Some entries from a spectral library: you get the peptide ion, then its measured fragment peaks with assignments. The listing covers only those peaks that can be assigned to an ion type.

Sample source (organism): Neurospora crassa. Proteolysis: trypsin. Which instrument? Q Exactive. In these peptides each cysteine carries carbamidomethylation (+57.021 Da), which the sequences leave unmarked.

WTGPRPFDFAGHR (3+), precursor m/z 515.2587
110.07 999 Imm-H
120.08 943 Imm-F
158.09 117 y1-NH3
159.09 855 Imm-W
175.12 862 y1
369.20 142 y3
440.24 145 y4
587.31 325 y5
628.82 287 y11(2+)
670.33 115 y12-H2O(2+)
679.34 316 y12(2+)
940.43 150 b8-NH3
946.46 249 y8
Estimated probability: 99%

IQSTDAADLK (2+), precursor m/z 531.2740
101.07 115 Imm-Q
129.10 999 y1-H2O
130.09 247 y1-NH3
147.11 428 y1
225.12 60 b2-NH3
242.15 116 b2
258.11 53 int. DAA
260.20 236 y2
375.23 167 y3
446.26 53 y4
517.29 63 y5
632.32 61 y6
820.40 183 y8
931.44 39 y9-NH3
Estimated probability: 90%